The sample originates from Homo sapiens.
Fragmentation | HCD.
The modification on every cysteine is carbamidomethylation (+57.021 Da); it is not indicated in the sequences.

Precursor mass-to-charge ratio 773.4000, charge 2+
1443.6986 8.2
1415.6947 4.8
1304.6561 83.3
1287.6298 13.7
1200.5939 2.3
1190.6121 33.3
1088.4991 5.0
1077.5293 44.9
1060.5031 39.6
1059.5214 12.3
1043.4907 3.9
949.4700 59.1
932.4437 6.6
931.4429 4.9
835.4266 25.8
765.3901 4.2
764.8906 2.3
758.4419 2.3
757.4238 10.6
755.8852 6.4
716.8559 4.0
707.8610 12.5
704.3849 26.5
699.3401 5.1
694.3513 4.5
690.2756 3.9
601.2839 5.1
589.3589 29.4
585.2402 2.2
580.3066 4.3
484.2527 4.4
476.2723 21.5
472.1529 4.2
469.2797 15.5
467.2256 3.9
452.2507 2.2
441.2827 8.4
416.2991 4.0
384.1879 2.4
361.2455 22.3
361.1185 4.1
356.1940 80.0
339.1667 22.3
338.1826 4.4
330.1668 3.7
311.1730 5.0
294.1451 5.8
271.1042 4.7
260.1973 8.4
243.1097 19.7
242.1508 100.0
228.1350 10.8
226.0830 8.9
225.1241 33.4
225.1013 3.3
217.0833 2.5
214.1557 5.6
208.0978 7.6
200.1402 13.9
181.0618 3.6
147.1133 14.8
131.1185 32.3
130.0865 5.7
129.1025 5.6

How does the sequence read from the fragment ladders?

Precursor record: m/z 773.4000 | charge 2+ | neutral mass 1544.785 Da.

We read the y series from the C-terminus, starting from water plus a proton (19.018):
y1 147.1133: +128.0955 = K
y2 260.1973: +113.0840 = L/I
y3 361.2455: +101.0482 = T
y4 476.2723: +115.0268 = D
y5 589.3589: +113.0866 = L/I
y6 704.3849: +115.0260 = D
y7 835.4266: +131.0417 = M
y8 949.4700: +114.0434 = N
y9 1077.5293: +128.0593 = Q
y10 1190.6121: +113.0828 = L/I
y11 1304.6561: +114.0440 = N
Delta mass, final y ion to intact peptide (MH+): 241.14 = a gap that could be L/I + Q

The b ladder begins at 1.007 (a proton) and is read from the N-terminus:
b2 242.1508: +241.1435 = a gap that could be L/I + Q
b3 356.1940: +114.0432 = N
b4 469.2797: +113.0857 = L/I

Result: <gap 241.1435>NLQNMDLDTLK, incomplete where a mass is shown. Read L as L or I.

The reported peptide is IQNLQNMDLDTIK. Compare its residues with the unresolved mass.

Gap 241.1435 -> IQ (241.143)
Peptide mass: 1544.787 Da (calculated).

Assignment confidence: highly likely, 90%
Ion assignments: {"242.1508": "b2", "1304.6561": "y11", "356.1940": "b3", "949.4700": "y8", "1077.5293": "y9", "1060.5031": "y9-NH3", "225.1241": "b2-NH3", "1190.6121": "y10", "589.3589": "y5", "704.3849": "y6", "835.4266": "y7", "339.1667": "b3-NH3", "361.2455": "y3", "476.2723": "y4", "243.1097": "internal QN", "469.2797": "b4", "147.1133": "y1", "200.1402": "internal NL-CO", "1287.6298": "y11-NH3", "707.8610": "y12-H2O^2+", "1059.5214": "y9-H2O", "228.1350": "internal NL", "260.1973": "y2", "441.2827": "a4", "932.4437": "y8-NH3", "130.0865": "y1-NH3", "214.1557": "a2", "129.1025": "y1-H2O", "1415.6947": "y12-NH3", "694.3513": "b6-NH3", "338.1826": "b3-H2O", "484.2527": "internal QNLQ", "580.3066": "b5-NH3", "765.3901": "precursor-NH3^2+ isotope", "361.1185": "internal NMD", "716.8559": "y12^2+", "330.1668": "internal LDT", "217.0833": "internal DT", "764.8906": "precursor-NH3^2+", "452.2507": "b4-NH3"}